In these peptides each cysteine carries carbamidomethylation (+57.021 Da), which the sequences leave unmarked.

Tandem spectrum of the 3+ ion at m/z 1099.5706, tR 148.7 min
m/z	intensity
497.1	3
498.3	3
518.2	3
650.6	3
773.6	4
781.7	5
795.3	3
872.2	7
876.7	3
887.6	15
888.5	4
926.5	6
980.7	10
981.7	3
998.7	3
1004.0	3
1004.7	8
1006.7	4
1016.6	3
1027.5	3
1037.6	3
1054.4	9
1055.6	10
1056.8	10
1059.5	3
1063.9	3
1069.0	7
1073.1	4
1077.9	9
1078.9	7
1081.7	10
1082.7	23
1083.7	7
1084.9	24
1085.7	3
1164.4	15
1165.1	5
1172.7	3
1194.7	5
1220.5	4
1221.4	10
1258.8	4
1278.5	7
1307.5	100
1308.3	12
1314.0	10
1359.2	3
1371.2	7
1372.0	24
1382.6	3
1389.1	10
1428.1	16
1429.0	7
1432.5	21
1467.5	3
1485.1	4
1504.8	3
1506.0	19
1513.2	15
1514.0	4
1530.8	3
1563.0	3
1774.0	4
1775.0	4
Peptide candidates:
1. WVFSYPEQDIETVNYLN[Deamidated]IPVDRPILFK (55%)
2. WVFSYPEQDIETVN[Deamidated]YLNIPVDRPILFK (30%)
From protein: Quinol oxidase subunit 2 (qoxA, P34957)
Precursor neutral mass: 3295.690 Da
Fragment ions under the best match: 773.6 is y6; 1016.6 is y17^2; 1073.1 is y18^2; 1084.9 is y9; 1085.7 is y9 13C; 1194.7 is y20^2; 1307.5 is y22^2; 1389.1 is b23^2 or y23^2; 1432.5 is y24^2; 1506.0 is y25^2

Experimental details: Organism of origin: Bacillus subtilis subsp. subtilis str. 168. Recorded for this sample: strain: 168 trp+; material: cells; extract: Lys-C digest; method: LTQ Orbitrap Elite, CID. Peptides were fragmented with CID. Fragment tolerance: 0.5 m/z.